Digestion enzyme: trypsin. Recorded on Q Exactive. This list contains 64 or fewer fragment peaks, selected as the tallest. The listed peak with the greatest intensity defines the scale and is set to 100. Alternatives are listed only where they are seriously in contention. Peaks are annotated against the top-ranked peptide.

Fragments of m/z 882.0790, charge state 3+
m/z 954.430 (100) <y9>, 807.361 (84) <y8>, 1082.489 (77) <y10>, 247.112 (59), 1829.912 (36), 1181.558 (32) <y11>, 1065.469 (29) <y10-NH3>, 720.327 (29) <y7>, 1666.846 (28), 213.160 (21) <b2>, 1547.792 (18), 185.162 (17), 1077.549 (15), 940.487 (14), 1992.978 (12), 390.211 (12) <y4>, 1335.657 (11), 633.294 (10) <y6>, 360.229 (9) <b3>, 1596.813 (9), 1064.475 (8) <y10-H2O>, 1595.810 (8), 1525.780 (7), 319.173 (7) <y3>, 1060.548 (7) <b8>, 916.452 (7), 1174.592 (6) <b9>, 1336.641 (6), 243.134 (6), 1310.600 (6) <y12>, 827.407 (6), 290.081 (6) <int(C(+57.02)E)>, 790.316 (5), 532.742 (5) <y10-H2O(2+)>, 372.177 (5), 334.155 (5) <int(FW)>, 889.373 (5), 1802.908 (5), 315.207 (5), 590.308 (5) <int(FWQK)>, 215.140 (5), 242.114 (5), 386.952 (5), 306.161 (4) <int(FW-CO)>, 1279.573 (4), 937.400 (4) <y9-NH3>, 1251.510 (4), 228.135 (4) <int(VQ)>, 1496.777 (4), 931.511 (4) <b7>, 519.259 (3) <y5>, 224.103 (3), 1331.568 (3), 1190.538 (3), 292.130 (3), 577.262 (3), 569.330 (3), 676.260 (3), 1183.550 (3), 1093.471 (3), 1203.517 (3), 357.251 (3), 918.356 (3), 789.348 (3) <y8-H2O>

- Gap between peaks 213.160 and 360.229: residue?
  A gap of 147.069 fits phenylalanine (F), residue mass 147.068.

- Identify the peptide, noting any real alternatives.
    VLFWQKEENC(+57.02)EVQFSSNEAGSR (confident)

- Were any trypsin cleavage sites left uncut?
  1 found, after K6.

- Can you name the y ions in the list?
  y3, y4, y5, y6, y7, y8, y9, y10, y11 and y12.

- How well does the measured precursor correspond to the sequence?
  Compared with the calculated m/z (882.0747), the error amounts to +4.8 ppm.

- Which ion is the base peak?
  m/z: 954.430 | Ion: y9 | Description: the last 9 residues (FSSNEAGSR), charge 1+